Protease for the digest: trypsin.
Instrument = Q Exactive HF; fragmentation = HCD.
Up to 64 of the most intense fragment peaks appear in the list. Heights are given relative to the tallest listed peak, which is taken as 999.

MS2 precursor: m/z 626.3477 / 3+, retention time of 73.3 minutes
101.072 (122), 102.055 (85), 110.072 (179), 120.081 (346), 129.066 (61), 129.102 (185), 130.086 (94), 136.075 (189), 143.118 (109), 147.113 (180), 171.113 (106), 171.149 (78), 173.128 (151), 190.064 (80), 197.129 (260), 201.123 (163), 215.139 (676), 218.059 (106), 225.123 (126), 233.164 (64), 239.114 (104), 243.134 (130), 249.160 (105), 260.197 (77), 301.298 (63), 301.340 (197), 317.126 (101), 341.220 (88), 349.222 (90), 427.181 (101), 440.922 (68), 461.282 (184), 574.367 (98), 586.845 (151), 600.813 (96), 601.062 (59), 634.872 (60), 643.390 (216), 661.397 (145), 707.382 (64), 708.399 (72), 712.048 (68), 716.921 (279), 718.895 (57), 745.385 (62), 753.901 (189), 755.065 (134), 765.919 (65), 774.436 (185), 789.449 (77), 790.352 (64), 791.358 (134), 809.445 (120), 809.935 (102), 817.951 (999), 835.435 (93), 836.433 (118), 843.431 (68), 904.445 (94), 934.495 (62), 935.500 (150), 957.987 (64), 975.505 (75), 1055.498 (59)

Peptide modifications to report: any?
No, there is none to report.

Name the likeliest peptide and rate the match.
ELSDFLRVQQSLGTRK
Match confidence: almost certain, 99%

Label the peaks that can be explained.
* 147.113 = y(1)
* 461.282 = y(4)
* 574.367 = y(5)
* 661.397 = y(6)
* 789.449 = y(7)
* 586.845 = y(10)++
* 643.390 = y(11)++
* 716.921 = y(12)++
* 774.436 = y(13)++
* 817.951 = y(14)++
* 243.134 = b(2)
* 129.102 = y(1)-H2O
* 130.086 = y(1)-NH3
* 634.872 = y(11)-NH3++
* 765.919 = y(13)-NH3++
* 809.445 = y(14)-NH3++
* 225.123 = b(2)-H2O
* 427.181 = b(4)-H2O
* 843.431 = b(7)-H2O
* 102.055 = a(1)
* 215.139 = a(2)
* 143.118 = int LG-CO
* 171.113 = int LG
* 173.128 = int LS-CO
* 201.123 = int LS
* 101.072 = immonium Q
* 120.081 = immonium F

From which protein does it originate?
eIF5-mimic protein 1 (Bzw2, Q91VK1), residues 241 to 256.

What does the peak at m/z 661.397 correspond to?
Peak at m/z 661.397, assigned y(6): the last 6 residues (SLGTRK), charge 1+.

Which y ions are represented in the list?
y1, y4, y5, y6, y7, y10, y11, y12, y13 and y14.